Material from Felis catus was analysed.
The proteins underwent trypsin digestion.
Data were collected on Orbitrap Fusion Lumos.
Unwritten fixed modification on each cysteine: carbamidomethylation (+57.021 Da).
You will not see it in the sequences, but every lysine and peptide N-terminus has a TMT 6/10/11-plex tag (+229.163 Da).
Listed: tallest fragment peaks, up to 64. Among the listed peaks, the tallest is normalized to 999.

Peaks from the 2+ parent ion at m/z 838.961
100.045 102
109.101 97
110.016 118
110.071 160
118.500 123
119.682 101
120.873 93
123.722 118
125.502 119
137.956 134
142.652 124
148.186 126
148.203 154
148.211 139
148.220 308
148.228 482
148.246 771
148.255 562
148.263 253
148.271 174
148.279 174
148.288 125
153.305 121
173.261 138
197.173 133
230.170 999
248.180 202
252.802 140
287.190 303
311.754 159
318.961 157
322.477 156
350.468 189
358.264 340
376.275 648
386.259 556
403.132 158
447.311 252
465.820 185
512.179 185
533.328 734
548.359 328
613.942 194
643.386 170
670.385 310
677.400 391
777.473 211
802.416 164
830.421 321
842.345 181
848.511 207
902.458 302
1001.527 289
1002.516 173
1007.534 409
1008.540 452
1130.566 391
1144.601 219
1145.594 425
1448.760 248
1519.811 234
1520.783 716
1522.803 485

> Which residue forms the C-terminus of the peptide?
K = lysine.

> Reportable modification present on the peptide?
No, there is none to report.

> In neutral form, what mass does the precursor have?
1675.907 Da [(m/z − 1.00728) × 2].

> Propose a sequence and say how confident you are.
GVFHCAVETAK
Estimated probability: 0.99

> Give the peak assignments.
{"immonium H": 110.071, "intact tag": 230.170, "b1+": 287.190, "a2+": 358.264, "y1+": 376.275, "b2+": 386.259, "y2+": 447.311, "b3+": 533.328, "y3+": 548.359, "b4+": 670.385, "y4+": 677.400, "a5+": 802.416, "b5+": 830.421, "y7+": 1007.534, "y7+ isotope": 1008.540, "y8+": 1144.601}

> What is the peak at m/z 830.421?
Assignment for m/z 830.421: b5+, i.e. the first 5 residues (GVFHC), charge 1+.

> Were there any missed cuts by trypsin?
No.

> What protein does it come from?
Large ribosomal subunit protein bL12 oligomerization domain-containing protein (MRPL12, A0ABI7ZN58), residues 365 to 375.

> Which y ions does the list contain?
y1, y2, y3, y4, y7 and y8.